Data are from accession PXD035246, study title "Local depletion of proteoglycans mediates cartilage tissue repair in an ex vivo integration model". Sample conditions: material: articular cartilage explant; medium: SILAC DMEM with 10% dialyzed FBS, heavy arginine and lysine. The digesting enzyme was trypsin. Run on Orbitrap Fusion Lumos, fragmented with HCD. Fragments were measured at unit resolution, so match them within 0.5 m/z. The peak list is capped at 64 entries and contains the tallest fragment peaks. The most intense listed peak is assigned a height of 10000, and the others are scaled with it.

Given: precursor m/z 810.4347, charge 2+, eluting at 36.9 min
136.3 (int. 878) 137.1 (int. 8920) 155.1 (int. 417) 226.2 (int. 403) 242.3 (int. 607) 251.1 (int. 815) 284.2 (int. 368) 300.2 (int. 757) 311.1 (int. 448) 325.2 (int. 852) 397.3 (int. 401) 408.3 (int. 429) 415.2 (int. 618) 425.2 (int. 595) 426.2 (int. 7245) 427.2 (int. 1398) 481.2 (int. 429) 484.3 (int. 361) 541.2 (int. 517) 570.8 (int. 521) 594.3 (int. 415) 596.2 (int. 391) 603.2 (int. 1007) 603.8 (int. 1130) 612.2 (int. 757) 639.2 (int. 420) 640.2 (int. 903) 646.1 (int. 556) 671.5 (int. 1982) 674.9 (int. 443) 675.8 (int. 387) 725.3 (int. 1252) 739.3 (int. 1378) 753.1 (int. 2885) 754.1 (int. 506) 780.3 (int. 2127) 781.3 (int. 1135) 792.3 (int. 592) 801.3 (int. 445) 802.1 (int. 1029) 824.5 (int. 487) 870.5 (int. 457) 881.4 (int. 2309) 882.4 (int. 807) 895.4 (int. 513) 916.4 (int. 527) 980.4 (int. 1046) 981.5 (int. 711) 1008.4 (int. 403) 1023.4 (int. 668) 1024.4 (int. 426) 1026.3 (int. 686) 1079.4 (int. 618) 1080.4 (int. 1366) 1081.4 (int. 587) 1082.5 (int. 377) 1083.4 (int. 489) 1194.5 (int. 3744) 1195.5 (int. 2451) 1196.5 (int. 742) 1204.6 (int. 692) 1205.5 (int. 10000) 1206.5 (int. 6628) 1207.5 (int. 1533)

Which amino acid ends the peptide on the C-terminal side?
Lysine, i.e. K.

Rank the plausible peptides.
DYK[Label:13C(6)15N(2)]PQVGVIADPSSK[Label:13C(6)15N(2)], 99%

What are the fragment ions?
137.1 [y1-H2O] | 155.1 [y1] | 251.1 [a2] | 311.1 [y3-H2O] | 415.2 [b3] | 426.2 [y4] | 427.2 [y4 isotope] | 484.3 [a4] | 541.2 [y5] | 603.8 [y12 2+] | 640.2 [b5] | 671.5 [y13 2+] | 725.3 [y7] | 739.3 [b6] | 753.1 [y14 2+] | 824.5 [y8] | 881.4 [y9] | 882.4 [y9 isotope] | 895.4 [b8] | 980.4 [y10] | 981.5 [y10 isotope] | 1008.4 [b9] | 1079.4 [b10] | 1194.5 [b11] | 1195.5 [b11 isotope] | 1205.5 [y12] | 1206.5 [y12 isotope]

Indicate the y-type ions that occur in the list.
y1, y4, y5, y7, y8, y9, y10, y12, y13 and y14.